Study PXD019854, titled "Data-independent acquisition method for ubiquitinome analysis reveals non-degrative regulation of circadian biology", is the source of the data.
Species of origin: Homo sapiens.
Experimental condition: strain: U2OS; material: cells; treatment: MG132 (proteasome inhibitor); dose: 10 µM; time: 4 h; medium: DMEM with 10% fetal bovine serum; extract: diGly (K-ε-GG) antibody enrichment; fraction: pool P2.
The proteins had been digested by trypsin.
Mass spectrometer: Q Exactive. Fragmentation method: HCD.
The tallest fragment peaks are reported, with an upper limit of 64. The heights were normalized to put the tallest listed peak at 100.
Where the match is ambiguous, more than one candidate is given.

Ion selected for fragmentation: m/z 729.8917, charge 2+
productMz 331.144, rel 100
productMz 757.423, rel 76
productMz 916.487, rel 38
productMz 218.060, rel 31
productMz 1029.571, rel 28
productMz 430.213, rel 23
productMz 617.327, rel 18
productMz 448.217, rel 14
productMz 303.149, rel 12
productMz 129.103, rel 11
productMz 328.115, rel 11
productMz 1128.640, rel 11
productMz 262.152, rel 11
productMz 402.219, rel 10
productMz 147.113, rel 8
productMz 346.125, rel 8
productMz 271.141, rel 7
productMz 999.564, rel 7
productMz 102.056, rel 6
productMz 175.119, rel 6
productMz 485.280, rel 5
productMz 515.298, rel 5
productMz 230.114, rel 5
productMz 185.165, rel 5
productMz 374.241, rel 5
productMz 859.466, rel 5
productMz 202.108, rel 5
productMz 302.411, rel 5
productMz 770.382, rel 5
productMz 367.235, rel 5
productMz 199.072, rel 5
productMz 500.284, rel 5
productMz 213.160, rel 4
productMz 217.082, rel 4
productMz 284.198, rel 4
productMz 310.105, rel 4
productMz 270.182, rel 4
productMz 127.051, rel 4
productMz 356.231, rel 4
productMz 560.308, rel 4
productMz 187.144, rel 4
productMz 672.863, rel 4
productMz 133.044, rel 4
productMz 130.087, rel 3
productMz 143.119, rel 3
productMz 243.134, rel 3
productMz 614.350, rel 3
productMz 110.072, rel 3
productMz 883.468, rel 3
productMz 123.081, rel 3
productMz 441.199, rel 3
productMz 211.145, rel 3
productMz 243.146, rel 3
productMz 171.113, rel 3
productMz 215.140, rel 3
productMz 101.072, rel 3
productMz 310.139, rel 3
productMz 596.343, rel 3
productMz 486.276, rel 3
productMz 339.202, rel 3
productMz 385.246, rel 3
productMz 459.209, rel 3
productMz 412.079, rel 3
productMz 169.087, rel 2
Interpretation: C[Carbamidomethyl]GLVIGK[GG]GGENIK
Estimated probability: 99%
PTMs: carbamidomethylation on C1 and a diglycine remnant of ubiquitin on K7
Elemental formula: C61H107N19O20S
Monoisotopic mass: 1457.7660 Da
Mass error: +1.9 ppm
Matched intensity: 57%
Bonds covered: 9 of 12
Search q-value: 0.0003
Protein: Far upstream element-binding protein 3 (FUBP3, Q96I24)
Position in protein: 366-378
Interpreted peaks: Imm-E at 102.056; y1-H2O at 129.103; y1-NH3 at 130.087; a1 at 133.044; GL-CO internal at 143.119; y1 at 147.113; GL internal at 171.113; LV-CO internal at 185.165; LV internal at 213.160; b2 at 218.060; GLV internal at 270.182; a3 at 303.149; b3 at 331.144; y3-H2O at 356.231; y3 at 374.241; a4 at 402.219; b4 at 430.213; y5 at 560.308; y6 at 617.327; y7 at 859.466; y8 at 916.487; y9 at 1029.571; y10 at 1128.640